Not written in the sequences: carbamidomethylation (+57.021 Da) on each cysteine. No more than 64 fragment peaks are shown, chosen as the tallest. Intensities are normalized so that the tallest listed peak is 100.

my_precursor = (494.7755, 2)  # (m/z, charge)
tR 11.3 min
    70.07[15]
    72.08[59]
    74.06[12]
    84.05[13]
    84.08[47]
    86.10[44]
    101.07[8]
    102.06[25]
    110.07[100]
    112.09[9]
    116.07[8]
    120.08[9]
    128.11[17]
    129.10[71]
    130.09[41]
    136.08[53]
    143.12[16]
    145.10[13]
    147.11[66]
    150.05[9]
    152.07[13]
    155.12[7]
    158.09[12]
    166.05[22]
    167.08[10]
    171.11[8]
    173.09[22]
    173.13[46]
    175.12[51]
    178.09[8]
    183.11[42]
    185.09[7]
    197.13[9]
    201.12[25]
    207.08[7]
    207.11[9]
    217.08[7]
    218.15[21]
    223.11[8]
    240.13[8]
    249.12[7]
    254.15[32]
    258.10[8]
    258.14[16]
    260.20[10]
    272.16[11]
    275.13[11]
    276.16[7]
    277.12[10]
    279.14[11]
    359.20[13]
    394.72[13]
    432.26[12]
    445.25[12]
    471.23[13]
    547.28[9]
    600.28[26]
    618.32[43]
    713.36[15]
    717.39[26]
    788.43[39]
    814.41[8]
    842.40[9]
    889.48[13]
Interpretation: VTAVADREK
How sure: 0.99
Monoisotopic mass: 987.5349 Da; Precursor mass error: +1.6 ppm; Explained intensity: 51%; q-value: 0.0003; Species: Caenorhabditis elegans; Residues the ladder does not order: none
Interpreted peaks: {"147.11": "y1 +K", "276.16": "y2 +E", "432.26": "y3 +R", "547.28": "y4 +D", "618.32": "y5 +A", "717.39": "y6 +V", "359.20": "y6 2+", "788.43": "y7 +A", "394.72": "y7 2+", "889.48": "y8 +T", "201.12": "b2 +VT", "272.16": "b3 +A", "129.10": "y1-H2O", "130.09": "y1-NH3", "258.14": "y2-H2O", "183.11": "b2-H2O", "254.15": "b3-H2O", "173.13": "a2", "72.08": "immonium V", "74.06": "immonium T", "84.05": "immonium E-H2O", "84.08": "immonium K-NH3", "102.06": "immonium E", "112.09": "immonium R-NH3"}

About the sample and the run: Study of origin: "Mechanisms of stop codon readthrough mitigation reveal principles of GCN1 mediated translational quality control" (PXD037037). Species in the dataset: Caenorhabditis elegans and Homo sapiens. The peptides come from proteins digested with trypsin. MS/MS on Q Exactive HF, fragmentation by HCD.